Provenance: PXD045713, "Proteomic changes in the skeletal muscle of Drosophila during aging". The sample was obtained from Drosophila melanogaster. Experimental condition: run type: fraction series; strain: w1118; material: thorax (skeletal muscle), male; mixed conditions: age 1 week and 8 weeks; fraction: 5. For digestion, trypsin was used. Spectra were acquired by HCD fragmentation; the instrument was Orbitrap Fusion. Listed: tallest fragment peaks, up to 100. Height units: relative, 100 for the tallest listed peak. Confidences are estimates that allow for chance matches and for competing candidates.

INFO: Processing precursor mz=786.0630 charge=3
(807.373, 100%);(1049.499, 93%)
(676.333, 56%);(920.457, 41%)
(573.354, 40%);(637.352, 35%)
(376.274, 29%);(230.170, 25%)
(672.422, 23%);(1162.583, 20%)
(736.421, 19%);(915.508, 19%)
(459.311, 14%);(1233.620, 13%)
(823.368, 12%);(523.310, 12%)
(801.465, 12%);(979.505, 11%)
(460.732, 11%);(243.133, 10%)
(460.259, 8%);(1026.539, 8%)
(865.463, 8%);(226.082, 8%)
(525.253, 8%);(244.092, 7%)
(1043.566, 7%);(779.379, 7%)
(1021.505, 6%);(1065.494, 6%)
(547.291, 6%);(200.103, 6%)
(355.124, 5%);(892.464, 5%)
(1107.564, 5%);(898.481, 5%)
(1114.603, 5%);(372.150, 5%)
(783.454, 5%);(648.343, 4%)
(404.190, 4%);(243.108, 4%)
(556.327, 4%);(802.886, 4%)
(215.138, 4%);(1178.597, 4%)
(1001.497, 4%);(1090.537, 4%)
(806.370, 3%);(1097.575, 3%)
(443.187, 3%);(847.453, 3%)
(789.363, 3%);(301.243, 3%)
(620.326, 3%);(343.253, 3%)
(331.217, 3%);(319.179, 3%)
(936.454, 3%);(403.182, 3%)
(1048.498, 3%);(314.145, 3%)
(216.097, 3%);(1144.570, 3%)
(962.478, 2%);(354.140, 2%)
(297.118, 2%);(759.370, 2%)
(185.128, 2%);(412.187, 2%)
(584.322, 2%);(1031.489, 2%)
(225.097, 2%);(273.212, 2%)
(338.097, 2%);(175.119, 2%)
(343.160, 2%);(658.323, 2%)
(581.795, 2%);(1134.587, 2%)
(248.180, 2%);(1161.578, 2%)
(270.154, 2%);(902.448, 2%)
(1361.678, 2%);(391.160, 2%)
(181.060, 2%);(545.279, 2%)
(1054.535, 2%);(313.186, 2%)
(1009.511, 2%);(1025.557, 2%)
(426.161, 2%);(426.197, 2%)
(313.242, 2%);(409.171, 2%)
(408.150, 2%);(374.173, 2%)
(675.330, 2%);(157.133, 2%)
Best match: [+229.1629]-TESEM[+15.9949]IELAQNEVNM[+15.9949]K[+229.1629], 0.99
Molecular formula: C92[13C]8H168N22[15N]2O36S2
Precursor mass error: -1.4 ppm
Explained intensity: 47%
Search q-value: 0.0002
Observed mass: 2355.167 Da
Order not fixed by the main ion series: L8-A9
Explained peaks:
mz,ion
230.170,intact tag
313.186,int. LAQ
314.145,int. AQN
319.179,y3(2+)
331.217,b1
343.160,int. NEV
354.140,int. QNE-18
372.150,int. QNE
376.274,y1
443.187,int. AQNE
459.311,y2-64
460.259,b2
523.310,y2
545.279,y7-18(2+)
547.291,b3
573.354,y3-64
620.326,y3-17
637.352,y3
648.343,a4
658.323,b4-18
672.422,y4-64
676.333,b4
736.421,y4
759.370,b5-64
801.465,y5-64
823.368,b5
847.453,y5-18
865.463,y5
915.508,y6-64
936.454,b6
962.478,y6-17
979.505,y6
1001.497,b7-64
1043.566,y7-64
1065.494,b7
1090.537,y7-17
1107.564,y7
1114.603,y8-64
1161.578,y8-17
1178.597,precursor(2+)